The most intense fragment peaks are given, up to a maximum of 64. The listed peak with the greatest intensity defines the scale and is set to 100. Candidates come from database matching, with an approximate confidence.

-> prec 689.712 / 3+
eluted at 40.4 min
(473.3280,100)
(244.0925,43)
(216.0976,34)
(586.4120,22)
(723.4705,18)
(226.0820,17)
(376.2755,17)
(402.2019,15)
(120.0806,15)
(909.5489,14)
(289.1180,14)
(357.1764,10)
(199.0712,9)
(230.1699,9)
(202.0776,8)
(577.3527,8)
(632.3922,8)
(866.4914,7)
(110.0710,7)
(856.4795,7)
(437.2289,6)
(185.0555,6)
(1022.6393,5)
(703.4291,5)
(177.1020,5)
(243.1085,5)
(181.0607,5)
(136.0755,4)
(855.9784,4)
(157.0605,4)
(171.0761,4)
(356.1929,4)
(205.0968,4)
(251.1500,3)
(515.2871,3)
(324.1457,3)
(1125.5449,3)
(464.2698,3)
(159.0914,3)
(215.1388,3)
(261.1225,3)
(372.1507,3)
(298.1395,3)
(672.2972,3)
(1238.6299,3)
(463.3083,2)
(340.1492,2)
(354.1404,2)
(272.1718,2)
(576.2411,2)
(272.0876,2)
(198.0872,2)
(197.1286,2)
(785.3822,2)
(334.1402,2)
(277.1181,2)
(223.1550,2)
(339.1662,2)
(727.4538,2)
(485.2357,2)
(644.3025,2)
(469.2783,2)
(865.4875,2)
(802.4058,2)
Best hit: NEIGFENQLLWHLPK[TMT6plex]
Reliability: 0.99
Lower-ranked matches: none
Modified residues: a TMT 6/10/11-plex tag on K15 | Formula: C94[13C]4H148N23[15N]O25 | Bond coverage: 9 of 14 | Precursor neutral mass: 2066.114 Da | Residues whose order the peaks leave open: N1-E2, G4-N7, Q8-L9
Interpreted peaks: 110.0710 H immonium; 120.0806 F immonium; 159.0914 W immonium; 177.1020 internal-GF-CO; 205.0968 internal-GF; 216.0976 a_2; 223.1550 internal-HL-CO; 226.0820 b_2-H2O; 230.1699 tag ion; 243.1085 internal-NQ; 244.0925 b_2; 251.1500 internal-HL; 277.1181 internal-FE; 324.1457 internal-WH; 334.1402 internal-GFE; 339.1662 b_3-H2O; 340.1492 b_3-NH3; 354.1404 internal-ENQ-H2O; 356.1929 internal-NQL; 357.1764 b_3; 372.1507 internal-ENQ; 376.2755 y_1; 437.2289 internal-LWH; 469.2783 internal-NQLL; 473.3280 y_2; 485.2357 internal-ENQL; 586.4120 y_3; 632.3922 y_8²⁺; 672.2972 b_6-H2O; 723.4705 y_4; 855.9784 y_12²⁺; 856.4795 y_12²⁺ isotope; 909.5489 y_5; 1022.6393 y_6

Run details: Derived from Chryseobacterium sp. P567. Recorded for this sample: strain: WX1; material: cells; time: 24 h; medium: doxycycline degradation medium. Peptides were produced with trypsin as the protease. Fragment spectra were generated by HCD and measured on Orbitrap Exploris 480.